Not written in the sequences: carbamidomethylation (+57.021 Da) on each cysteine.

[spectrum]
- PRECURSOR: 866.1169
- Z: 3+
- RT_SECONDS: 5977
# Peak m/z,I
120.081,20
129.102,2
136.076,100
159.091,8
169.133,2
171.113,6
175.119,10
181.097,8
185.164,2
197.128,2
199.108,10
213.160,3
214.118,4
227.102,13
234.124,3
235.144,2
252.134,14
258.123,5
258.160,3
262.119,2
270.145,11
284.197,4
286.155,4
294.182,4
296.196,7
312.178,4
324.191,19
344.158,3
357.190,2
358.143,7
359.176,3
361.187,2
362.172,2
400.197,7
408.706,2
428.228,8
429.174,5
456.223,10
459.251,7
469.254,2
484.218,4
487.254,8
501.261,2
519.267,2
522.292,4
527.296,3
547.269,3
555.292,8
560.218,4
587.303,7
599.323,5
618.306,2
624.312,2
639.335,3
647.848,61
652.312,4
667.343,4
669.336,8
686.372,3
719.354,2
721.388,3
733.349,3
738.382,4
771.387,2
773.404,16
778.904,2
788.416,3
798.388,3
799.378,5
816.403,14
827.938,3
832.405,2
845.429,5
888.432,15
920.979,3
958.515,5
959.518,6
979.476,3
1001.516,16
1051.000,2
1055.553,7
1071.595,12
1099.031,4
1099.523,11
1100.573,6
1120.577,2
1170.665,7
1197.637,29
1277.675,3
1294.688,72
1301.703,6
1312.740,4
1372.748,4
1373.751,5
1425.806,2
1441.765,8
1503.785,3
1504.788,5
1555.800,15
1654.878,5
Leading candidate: (-17.03)-QLVYPTAWVNFPPVLDSVQFHR
Certainty: secure, 99%
Could also be: none in contention
Modifications: cyclisation to pyroglutamate on the N-terminus | Share of listed intensity explained: 74% | Bond coverage: 16 of 21 | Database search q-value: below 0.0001 | Species: Dicentrarchus labrax | Observed mass: 2595.329 Da | Order not fixed by the main ion series: Q1-V3, P5-A7, P13-V14
Labelled peaks: 175.119 = y1 | 312.178 = y2 | 459.251 = y3 | 587.303 = y4 | 686.372 = y5 | 773.404 = y6 | 888.432 = y7 | 1001.516 = y8 | 501.261 = y8 2+ | 1197.637 = y10 | 599.323 = y10 2+ | 1294.688 = y11 | 647.848 = y11 2+ | 1441.765 = y12 | 721.388 = y12 2+ | 1555.800 = y13 | 1654.878 = y14 | 827.938 = y14 2+ | 920.979 = y15 2+ | 1055.553 = y18 2+ | 324.191 = b3 | 487.254 = b4 | 639.335 = y11-NH3 2+ | 667.343 = b6-H2O | 738.382 = b7-H2O | 197.128 = a2 | 296.196 = a3 | 171.113 = internal PT-CO | 181.097 = internal PT-H2O | 185.164 = internal LV-CO | 199.108 = internal PT | 213.160 = internal LV | 214.118 = internal VN | 234.124 = internal NF-CO | 252.134 = internal PTA-H2O | 258.123 = internal AW | 258.160 = internal WV-CO | 262.119 = internal NF | 270.145 = internal PTA | 286.155 = internal WV | 294.182 = internal PPV | 344.158 = internal YPT-H2O | 357.190 = internal AWV | 361.187 = internal VNF | 362.172 = internal YPT | 400.197 = internal WVN | 456.223 = internal PTAW | 522.292 = internal PPVLD | 547.269 = internal WVNF | 555.292 = internal PTAWV | 669.336 = internal PTAWVN | 120.081 = imm F | 136.076 = imm Y | 159.091 = imm W

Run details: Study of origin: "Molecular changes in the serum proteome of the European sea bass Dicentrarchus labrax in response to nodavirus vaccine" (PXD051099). The analysed material came from Dicentrarchus labrax. Experimental condition: material: blood serum. Proteins were digested with trypsin. Acquired on Orbitrap Exploris 480.